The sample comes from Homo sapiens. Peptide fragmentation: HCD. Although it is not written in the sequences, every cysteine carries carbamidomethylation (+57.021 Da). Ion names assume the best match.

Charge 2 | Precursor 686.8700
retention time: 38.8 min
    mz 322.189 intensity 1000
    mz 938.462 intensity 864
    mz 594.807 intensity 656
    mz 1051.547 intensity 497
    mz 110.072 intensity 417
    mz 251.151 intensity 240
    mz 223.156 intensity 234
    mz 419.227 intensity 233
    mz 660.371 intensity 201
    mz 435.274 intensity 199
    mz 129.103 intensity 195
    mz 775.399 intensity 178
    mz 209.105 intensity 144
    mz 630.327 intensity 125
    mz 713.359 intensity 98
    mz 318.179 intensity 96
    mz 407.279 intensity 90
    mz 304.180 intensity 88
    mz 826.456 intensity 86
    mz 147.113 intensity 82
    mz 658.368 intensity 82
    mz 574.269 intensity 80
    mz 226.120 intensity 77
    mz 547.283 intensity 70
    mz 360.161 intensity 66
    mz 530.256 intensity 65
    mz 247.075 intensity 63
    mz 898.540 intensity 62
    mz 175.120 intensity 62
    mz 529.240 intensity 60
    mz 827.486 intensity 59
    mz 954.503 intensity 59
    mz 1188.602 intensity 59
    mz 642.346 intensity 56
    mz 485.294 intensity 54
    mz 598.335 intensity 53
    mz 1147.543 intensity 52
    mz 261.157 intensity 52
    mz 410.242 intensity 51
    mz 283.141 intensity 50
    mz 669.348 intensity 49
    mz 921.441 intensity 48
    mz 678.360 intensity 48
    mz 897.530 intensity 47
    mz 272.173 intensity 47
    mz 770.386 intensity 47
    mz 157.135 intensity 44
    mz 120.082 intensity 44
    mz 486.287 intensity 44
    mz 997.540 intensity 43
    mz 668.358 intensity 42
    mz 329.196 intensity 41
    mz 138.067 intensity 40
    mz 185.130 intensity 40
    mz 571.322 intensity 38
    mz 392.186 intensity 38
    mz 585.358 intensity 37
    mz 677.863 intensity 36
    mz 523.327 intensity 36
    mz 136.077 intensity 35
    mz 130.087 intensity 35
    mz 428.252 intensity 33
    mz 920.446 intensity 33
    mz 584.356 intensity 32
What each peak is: y1 = 147.113 | y2 = 261.157 | y3 = 318.179 | y4 = 419.227 | y5 = 547.283 | y6 = 660.371 | y7 = 775.399 | y8 = 938.462 | y9 = 1051.547 | y10 = 1188.602 | y10++ = 594.807 | y11++ = 630.327 | b2 = 185.130 | b3 = 322.189 | b4 = 435.274 | b5 = 598.335 | b6 = 713.359 | b7 = 826.456 | b8 = 954.503 | y1-H2O = 129.103 | y1-NH3 = 130.087 | y5-NH3 = 530.256 | y8-H2O = 920.446 | y8-NH3 = 921.441 | b3-H2O = 304.180 | a2 = 157.135 | a4 = 407.279 | precursor-H2O++ = 677.863 | precursor-NH3++ = 678.360 | int(AH) = 209.105 | int(HI-CO) = 223.156 | int(HI) = 251.151 | int(IYD) = 392.186 | int(HIYD) = 529.240 | imm H = 110.072 | imm Y = 136.077
Peptide call: IAHIYDIQTGNK (secure, 99%)
PTMs: none | Formula: C61H97N17O19 | Calculated mass: 1371.7147 Da | Bonds covered: 11 of 11 | Protein: DDB1- and CUL4-associated factor 1 (DCAF1, Q9Y4B6) | Observed mass: 1371.725 Da | Order not fixed by the main ion series: none